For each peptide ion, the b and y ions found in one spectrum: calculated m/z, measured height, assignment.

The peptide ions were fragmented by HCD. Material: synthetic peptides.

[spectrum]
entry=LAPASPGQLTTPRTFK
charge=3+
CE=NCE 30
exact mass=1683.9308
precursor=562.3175
147.113:22 y1
185.128:26 b2
282.181:3 b3
294.181:5 y2
324.695:4 y5²⁺
425.743:6 y7²⁺
482.285:2 y8²⁺
546.314:6 y9²⁺
623.351:100 y11²⁺
648.383:26 y5
666.867:86 y12²⁺
702.386:40 y13²⁺
722.383:6 b8
749.430:16 y6
750.912:56 y14²⁺
786.431:4 y15²⁺
850.478:25 y7
963.562:12 y8
1148.642:3 y10
1245.695:7 y11

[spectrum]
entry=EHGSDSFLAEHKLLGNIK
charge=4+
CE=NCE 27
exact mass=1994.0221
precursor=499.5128
147.113:3 y1
260.197:1 y2
263.598:1 b5²⁺
267.109:6 b2
272.676:1 y5²⁺
307.114:2 b6²⁺
308.199:1 y8³⁺
324.130:1 b3
329.218:1 y6²⁺
351.213:1 y9³⁺
374.240:1 y3
374.893:5 y10³⁺
380.648:2 b7²⁺
393.266:2 y7²⁺
411.162:1 b4
412.587:17 y11³⁺
431.261:6 y4
437.190:2 b8²⁺
461.610:6 y12³⁺
461.795:16 y8²⁺
472.709:1 b9²⁺
490.621:2 y13³⁺
526.189:4 b5
526.317:12 y9²⁺
528.963:1 y14³⁺
544.345:6 y5
557.974:1 y15³⁺
561.835:100 y10²⁺
576.981:4 y16³⁺
605.760:1 b11²⁺
613.221:26 b6
616.979:1 b17³⁺
618.377:79 y11²⁺
622.667:1 y17³⁺
657.429:5 y6
669.807:1 b12²⁺
691.911:10 y12²⁺
735.427:2 y13²⁺
760.290:19 b7
785.524:3 y7
792.941:1 y14²⁺
873.374:1 b8
922.583:1 y8
1051.626:1 y9

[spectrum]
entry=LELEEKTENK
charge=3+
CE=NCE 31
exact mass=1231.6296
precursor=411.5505
147.113:33 y1
243.134:100 b2
261.156:58 y2
310.174:5 y5²⁺
356.218:2 b3
374.695:12 y6²⁺
390.198:14 y3
439.217:13 y7²⁺
486.748:4 b8²⁺
491.246:63 y4
495.759:56 y8²⁺
560.280:20 y9²⁺
619.341:41 y5
748.384:68 y6
877.426:65 y7
990.510:4 y8

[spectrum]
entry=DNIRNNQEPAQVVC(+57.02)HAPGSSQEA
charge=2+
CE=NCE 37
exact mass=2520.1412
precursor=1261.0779
230.077:8 b2
343.161:3 b3
347.156:4 y3
499.262:6 b4
640.803:10 b11²⁺
675.294:100 y7
690.337:12 b12²⁺
727.348:6 b6
739.871:4 b13²⁺
746.332:16 y8
855.407:6 b7
883.390:7 y9
888.416:4 b15²⁺
923.934:4 b16²⁺
984.449:42 b8
1152.539:8 b10
1280.598:11 b11
1379.666:5 b12